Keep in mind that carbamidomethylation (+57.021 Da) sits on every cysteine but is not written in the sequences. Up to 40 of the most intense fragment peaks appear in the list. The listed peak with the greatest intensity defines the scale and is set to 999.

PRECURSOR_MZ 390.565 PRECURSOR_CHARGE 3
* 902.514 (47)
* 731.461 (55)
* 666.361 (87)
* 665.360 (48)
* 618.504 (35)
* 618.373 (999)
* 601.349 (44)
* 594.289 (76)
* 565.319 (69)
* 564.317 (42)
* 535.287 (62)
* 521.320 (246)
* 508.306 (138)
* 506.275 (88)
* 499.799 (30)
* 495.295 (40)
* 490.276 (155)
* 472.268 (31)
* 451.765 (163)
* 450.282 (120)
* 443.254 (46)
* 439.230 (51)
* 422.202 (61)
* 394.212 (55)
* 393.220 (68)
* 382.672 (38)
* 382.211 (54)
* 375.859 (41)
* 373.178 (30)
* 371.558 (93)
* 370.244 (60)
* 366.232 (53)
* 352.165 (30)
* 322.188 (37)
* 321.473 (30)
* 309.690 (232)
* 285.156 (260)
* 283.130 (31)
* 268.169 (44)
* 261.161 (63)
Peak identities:
450.28,y3 +FRK
521.32,y4 +A
261.16,y4^2+
618.37,y5 +P
309.69,y5^2+
731.46,y6 +L
366.23,y6^2+
902.51,y8 +GN
451.77,y8^2+
508.31,y9^2+ +L
371.56,y10^3+ +P
268.17,b3 +GPL
439.23,b5 +GN
601.35,y5-NH3
443.25,y8-NH3^2+
499.80,y9-NH3^2+
422.20,b5-NH3
535.29,b6-NH3
285.16,LGN internal
382.21,PLGN internal
472.27,PAFR internal
495.30,PLGNL internal
ID: GPLGNLPAFRK (confident)
Modified residues: none
Molecular formula: C54H88N16O13
Calculated monoisotopic mass: 1168.6717 Da
Share of listed intensity explained: 74%
Backbone bonds with an ion: 7 of 10
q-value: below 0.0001
Protein's organism: Myxococcus xanthus
Order not fixed by the main ion series: G4-N5, F9-K11

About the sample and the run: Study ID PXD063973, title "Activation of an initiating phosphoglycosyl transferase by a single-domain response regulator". The sample was taken from Myxococcus xanthus DK 1622. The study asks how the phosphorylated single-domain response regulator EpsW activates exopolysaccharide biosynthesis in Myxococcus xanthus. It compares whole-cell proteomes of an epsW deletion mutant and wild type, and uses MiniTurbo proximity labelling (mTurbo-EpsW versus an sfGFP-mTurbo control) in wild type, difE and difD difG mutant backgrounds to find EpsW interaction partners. Digestion protease: trypsin. Tandem mass spectra were obtained on Orbitrap Exploris 480 by means of HCD fragmentation.